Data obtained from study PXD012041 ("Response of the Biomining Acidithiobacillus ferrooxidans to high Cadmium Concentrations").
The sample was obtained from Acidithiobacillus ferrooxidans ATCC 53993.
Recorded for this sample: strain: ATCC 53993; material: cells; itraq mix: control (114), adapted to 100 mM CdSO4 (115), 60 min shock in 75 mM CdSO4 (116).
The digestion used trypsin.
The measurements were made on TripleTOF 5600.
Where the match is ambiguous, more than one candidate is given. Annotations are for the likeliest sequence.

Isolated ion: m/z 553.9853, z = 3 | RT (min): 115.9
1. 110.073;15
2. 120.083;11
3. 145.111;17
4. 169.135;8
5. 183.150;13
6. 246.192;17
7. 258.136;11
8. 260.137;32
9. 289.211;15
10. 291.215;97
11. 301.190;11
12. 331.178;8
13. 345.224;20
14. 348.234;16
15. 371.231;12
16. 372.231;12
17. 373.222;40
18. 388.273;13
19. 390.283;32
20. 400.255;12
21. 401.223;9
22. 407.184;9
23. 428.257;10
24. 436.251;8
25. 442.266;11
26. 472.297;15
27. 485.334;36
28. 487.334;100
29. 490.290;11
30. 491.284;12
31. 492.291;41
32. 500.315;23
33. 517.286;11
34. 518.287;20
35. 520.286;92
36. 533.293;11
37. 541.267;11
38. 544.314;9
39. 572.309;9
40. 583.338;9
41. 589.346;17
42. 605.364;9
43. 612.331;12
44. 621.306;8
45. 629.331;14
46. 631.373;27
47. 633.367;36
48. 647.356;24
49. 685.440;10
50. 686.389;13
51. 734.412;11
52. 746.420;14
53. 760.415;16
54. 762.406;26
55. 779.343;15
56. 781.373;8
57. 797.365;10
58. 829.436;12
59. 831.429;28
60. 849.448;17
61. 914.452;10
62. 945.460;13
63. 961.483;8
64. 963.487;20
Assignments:
291.215: y(1)
390.283: y(2)
487.334: y(3)
260.137: b(1)
373.222: b(2)
520.286: b(3)
633.367: b(4)
762.406: b(5)
849.448: b(6)
963.487: b(7)
831.429: b(6)-H2O
345.224: a(2)
492.291: a(3)
120.083: immonium F
Top candidate: [iTRAQ4plex]-DLFLESNPIPVK[iTRAQ4plex]
P(correct): 0.99
Alternatives: n/a
Bond coverage: 10 of 11; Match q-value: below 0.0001; Source protein: 4-hydroxy-tetrahydrodipicolinate synthase (dapA, B5ELM5); Location: 242-253; Protein's organism: Acidithiobacillus ferrooxidans; Observed mass: 1658.934 Da
Likely co-fragmented peptide: [iTRAQ4plex]-LLEM[Oxidation]VILPGGSK[iTRAQ4plex]P (3+), giving b(3) 500.315, y(5) 589.346, b(4) 647.356, b(5) 746.420